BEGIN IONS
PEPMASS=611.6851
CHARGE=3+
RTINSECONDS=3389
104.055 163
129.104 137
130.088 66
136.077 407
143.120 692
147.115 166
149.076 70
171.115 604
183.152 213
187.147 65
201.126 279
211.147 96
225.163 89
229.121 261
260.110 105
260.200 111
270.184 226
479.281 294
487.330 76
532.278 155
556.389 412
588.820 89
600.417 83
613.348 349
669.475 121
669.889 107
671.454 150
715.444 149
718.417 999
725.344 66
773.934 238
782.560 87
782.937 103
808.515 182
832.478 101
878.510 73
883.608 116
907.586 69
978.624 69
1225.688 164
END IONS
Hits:
1. MQNVGWAYTLIPAIKK, 0.90
PTMs: none | Molecular formula: C86H137N21O21S | Monoisotopic mass: 1832.0019 Da | Mass error: +17.2 ppm | Cleavages seen: 6 of 15 | Order not shown by the fragments: M1-Q2, N3-Y8, P12-K15
Assignments: 104.055 -> M immonium; 129.104 -> y1-H2O; 130.088 -> y1-NH3; 136.077 -> Y immonium; 147.115 -> y1; 260.110 -> b2; 270.184 -> y5-NH3 2+; 556.389 -> y5; 669.475 -> y6; 782.560 -> y7; 883.608 -> y8

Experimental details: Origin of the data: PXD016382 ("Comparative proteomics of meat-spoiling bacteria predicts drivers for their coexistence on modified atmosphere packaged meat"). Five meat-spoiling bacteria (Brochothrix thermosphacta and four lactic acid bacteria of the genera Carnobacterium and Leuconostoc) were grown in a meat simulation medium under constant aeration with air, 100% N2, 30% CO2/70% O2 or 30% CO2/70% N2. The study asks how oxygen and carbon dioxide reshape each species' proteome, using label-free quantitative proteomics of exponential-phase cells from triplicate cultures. Sample conditions: material: bacterial cells; medium: meat simulation medium; time: exponential growth phase. The enzyme used for digestion was trypsin. The peptide ions were fragmented by HCD; the mass spectrometer was Q Exactive HF-X.